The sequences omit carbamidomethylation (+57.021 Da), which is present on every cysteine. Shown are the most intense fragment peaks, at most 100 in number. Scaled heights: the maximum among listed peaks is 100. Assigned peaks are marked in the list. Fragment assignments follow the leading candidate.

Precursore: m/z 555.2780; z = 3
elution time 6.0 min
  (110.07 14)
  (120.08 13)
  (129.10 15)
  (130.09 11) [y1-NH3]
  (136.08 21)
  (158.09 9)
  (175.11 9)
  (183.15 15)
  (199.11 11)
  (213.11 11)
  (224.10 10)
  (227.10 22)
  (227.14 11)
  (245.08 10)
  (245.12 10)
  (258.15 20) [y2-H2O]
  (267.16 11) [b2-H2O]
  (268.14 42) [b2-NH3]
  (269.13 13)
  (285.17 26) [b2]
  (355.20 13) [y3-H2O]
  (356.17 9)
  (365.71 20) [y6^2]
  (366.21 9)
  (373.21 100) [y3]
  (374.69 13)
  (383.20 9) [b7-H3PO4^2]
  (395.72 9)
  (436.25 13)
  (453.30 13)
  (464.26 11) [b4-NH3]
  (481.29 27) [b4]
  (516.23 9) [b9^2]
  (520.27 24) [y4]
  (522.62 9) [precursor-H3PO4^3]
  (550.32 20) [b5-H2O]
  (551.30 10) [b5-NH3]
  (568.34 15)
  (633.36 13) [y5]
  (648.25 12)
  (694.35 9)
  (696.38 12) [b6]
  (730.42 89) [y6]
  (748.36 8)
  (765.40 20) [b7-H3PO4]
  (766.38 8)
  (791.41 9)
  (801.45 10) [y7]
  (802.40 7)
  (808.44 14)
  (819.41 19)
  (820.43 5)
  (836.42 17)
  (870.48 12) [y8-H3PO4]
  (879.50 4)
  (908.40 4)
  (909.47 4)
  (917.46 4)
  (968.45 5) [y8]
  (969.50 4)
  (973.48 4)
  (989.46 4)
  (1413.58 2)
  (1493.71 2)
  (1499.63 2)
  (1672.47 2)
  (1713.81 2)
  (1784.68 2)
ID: QRPVSQS(+79.97)APLFPEK [very strong]
Formula: C71H115N20O24P | Error: -0.5 ppm | Explained intensity: 55% | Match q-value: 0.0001 | Neutral mass: 1662.812 Da

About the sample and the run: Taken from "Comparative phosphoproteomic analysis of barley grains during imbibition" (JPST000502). Sample details: organism: Hordeum vulgare; strain: Golden Promise; material: embryo; extract: phosphopeptide enrichment (HAMMOC, titania). The protease here was trypsin. Data were collected on TripleTOF 5600.